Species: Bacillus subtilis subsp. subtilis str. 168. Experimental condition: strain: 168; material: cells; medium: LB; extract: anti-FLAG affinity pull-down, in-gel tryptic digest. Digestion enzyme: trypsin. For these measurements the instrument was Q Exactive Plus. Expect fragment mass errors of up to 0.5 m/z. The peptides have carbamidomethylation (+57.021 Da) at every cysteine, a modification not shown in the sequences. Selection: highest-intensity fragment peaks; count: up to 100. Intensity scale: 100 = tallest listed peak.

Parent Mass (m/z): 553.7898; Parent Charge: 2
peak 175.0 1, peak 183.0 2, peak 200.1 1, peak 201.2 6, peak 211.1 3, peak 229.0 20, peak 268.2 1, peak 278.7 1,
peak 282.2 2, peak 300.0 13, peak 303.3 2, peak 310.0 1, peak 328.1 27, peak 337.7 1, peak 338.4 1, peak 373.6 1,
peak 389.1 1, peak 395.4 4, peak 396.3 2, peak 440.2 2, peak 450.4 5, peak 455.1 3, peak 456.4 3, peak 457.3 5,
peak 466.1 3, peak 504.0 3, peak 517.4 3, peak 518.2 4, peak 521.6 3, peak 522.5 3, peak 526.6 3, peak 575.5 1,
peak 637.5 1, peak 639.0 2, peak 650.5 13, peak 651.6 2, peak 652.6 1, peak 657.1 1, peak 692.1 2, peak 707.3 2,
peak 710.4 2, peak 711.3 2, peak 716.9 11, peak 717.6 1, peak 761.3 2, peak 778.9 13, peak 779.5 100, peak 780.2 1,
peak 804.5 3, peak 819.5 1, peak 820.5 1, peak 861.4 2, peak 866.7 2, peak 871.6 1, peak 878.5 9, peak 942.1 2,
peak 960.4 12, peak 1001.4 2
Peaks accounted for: 303.3 -> y3 +GVK, 450.4 -> y4 +F, 650.5 -> y6 +SI, 779.5 -> y7 +E, 878.5 -> y8 +V, 229.0 -> b2 +(ac)-DA, 328.1 -> b3 +V, 457.3 -> b4 +E, 804.5 -> b7 +SIF, 861.4 -> b8 +G, 960.4 -> b9 +V, 211.1 -> b2-H2O, 201.2 -> a2, 300.0 -> a3, 651.6 -> y6 M+1
Putative peptide: (ac)-DAVESIFGVK (high)
PTMs: acetylation on the N-terminus; Formula: C50H79N11O17; Error: -0.4 ppm; Share of listed intensity explained: 69%; Bond coverage: 7 of 9; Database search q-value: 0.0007; Protein: Large ribosomal subunit protein uL23 (rplW, P42924); Location: 41-50; Species: Bacillus subtilis; Order not fixed by the main ion series: D1-A2, S5-I6